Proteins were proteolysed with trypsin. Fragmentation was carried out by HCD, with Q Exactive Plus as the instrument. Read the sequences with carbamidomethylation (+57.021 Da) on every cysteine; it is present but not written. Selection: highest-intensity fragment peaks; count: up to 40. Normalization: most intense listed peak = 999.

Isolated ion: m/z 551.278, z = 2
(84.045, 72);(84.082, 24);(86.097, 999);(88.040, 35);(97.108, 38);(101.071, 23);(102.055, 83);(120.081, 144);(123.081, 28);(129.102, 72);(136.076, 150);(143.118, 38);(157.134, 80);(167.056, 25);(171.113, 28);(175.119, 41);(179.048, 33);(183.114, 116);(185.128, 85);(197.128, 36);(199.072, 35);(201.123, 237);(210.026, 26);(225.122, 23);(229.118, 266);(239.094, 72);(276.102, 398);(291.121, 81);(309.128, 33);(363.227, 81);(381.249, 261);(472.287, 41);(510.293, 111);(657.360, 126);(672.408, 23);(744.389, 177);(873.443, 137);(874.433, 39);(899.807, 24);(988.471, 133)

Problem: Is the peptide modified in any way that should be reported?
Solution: Affirmative: a heavy SILAC label on R9.

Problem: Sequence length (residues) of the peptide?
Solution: Residue count: 9.

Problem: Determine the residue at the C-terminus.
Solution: Arginine [R].

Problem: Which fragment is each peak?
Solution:
185.128 y1
381.249 y3
510.293 y4
657.360 y5
744.389 y6
873.443 y7
988.471 y8
229.118 b2
201.123 a2
197.128 internal-PV
84.045 E-H2O immonium
86.097 L/I immonium
88.040 D immonium
102.055 E immonium
120.081 F immonium

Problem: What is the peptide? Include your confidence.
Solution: LDESFEPVR[Label:13C(6)15N(4)] (0.99)